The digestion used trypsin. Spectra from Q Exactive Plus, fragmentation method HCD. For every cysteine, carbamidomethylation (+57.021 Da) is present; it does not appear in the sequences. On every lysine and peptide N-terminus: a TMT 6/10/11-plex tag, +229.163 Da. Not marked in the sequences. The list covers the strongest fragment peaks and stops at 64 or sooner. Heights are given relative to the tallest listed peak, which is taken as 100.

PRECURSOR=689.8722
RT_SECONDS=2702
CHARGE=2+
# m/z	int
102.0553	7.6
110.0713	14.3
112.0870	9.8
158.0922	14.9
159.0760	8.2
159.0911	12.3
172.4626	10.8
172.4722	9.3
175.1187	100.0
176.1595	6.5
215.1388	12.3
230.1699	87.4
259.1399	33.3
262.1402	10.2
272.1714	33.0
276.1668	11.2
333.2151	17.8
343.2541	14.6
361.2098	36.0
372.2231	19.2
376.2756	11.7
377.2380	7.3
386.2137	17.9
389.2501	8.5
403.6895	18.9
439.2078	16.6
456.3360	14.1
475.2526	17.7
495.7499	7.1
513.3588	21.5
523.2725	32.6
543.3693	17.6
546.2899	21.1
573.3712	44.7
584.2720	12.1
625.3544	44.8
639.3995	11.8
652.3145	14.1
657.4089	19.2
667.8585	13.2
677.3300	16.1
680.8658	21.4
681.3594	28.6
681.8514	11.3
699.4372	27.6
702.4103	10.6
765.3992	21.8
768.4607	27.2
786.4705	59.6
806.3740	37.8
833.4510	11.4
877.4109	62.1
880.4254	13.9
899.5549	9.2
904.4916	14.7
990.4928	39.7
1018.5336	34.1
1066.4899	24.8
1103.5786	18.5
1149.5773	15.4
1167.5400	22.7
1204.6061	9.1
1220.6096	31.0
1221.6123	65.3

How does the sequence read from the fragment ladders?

Neutral mass 1377.730 Da (precursor m/z 689.8722, 2+).

y-ion ladder, read starting at the C-terminus, from H2O plus a proton (19.018):
y1 175.1187: +156.1009 = R
y2 276.1668: +101.0481 = T
y3 389.2501: +113.0833 = L/I
y5 573.3712: +184.1211 = possibly A + L/I
y6 702.4103: +129.0391 = E
y7 833.4510: +131.0407 = M
y8 904.4916: +71.0406 = A
y9 1018.5336: +114.0420 = N
Last y ion to MH+: 360.20 = M with the terminal +229.16

b series, reading in from the N-terminus, initial value a proton (1.007):
b1 361.2098: +360.2025 = M with the terminal +229.16
b2 475.2526: +114.0428 = N
b3 546.2899: +71.0373 = A
b4 677.3300: +131.0401 = M
b5 806.3740: +129.0440 = E
b6 877.4109: +71.0369 = A
b7 990.4928: +113.0819 = L/I
b8 1103.5786: +113.0858 = L/I
Subtracting water and the last b ion from MH+: 257.15 = possibly R + T

The matched sequence, MNAMEAILTR, has a theoretical mass of 1377.731 Da. The ladders do not distinguish L from I.

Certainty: 99%
Peak identities: 175.1187 = y1; 276.1668 = y2; 389.2501 = y3; 573.3712 = y5; 702.4103 = y6; 833.4510 = y7; 904.4916 = y8; 1018.5336 = y9; 361.2098 = b1; 475.2526 = b2; 546.2899 = b3; 677.3300 = b4; 806.3740 = b5; 877.4109 = b6; 990.4928 = b7; 1103.5786 = b8; 158.0922 = y1-NH3; 259.1399 = y2-NH3; 372.2231 = y3-NH3; 333.2151 = a1; 680.8658 = parent-H2O++; 681.3594 = parent-NH3++; 215.1388 = internal LT; 102.0553 = immonium E; 112.0870 = immonium R-NH3; 230.1699 = whole tag